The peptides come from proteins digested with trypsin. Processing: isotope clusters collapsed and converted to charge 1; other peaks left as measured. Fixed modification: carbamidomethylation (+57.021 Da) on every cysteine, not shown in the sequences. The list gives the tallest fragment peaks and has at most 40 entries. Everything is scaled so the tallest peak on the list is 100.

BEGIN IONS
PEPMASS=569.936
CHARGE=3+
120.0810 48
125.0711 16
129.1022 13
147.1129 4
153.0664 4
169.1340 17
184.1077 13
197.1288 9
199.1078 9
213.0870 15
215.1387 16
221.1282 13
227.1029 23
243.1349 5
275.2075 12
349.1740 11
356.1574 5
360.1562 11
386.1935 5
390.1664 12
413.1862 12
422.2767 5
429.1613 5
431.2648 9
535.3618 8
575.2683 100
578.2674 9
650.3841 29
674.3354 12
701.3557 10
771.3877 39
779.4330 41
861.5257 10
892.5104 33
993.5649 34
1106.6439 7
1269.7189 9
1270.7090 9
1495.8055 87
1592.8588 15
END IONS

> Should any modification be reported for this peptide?
Negative.

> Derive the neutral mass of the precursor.
1706.786 Da, i.e. (m/z − 1.00728) × 3.

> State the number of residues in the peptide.
It has 15 residues.

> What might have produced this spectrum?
{"EIMGFPDFPVPESDK": "secure"}

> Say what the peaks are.
m/z 120.0810: immonium F
m/z 129.1022: y1-H2O+
m/z 147.1129: y1+
m/z 215.1387: a2+
m/z 243.1349: b2+
m/z 349.1740: y3+
m/z 360.1562: internal FPD
m/z 386.1935: y7++
m/z 413.1862: b4-H2O+
m/z 429.1613: internal PESD
m/z 575.2683: y5+
m/z 578.2674: b5+
m/z 674.3354: y6+
m/z 771.3877: y7+